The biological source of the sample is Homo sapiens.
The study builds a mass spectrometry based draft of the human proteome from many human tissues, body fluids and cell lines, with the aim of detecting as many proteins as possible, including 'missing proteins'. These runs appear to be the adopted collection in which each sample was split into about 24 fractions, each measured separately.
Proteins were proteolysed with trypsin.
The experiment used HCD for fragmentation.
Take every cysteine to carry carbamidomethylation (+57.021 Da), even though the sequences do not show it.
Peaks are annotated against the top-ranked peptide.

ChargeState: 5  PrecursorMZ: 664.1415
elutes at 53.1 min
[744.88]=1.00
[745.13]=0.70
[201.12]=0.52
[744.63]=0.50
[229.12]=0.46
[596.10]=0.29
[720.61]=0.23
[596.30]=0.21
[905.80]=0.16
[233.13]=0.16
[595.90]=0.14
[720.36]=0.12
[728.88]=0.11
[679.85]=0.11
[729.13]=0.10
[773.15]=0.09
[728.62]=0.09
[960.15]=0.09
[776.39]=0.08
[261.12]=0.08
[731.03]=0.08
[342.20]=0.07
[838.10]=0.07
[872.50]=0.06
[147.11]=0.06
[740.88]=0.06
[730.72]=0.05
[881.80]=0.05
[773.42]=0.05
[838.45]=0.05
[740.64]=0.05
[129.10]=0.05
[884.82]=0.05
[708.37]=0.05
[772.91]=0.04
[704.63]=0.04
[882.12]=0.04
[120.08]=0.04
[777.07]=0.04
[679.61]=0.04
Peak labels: imm(F) 120.08, y1-H2O 129.10, y1 147.11, a2 201.12, b2 229.12, b3 342.20, y26 5+ 595.90, y26 5+ M+1 596.10, y26 5+ M+2 596.30, y20 3+ 776.39, y24 3+ 905.80, y25 3+ 960.15
Proposed peptide: DLLPYGFAIHHAGM(ox)TRVDRTLVEDLFADK (good)
Elemental formula: C149H230N40O44S | Monoisotopic mass: 3315.6710 Da | Precursor error: +0.0 ppm | Intensity explained: 35% | Bonds covered: 6 of 28 | From protein: U5 small nuclear ribonucleoprotein 200 kDa helicase (SNRNP200, O75643) | Residues the ladder does not order: D1-L2, G6-I9, H10-D28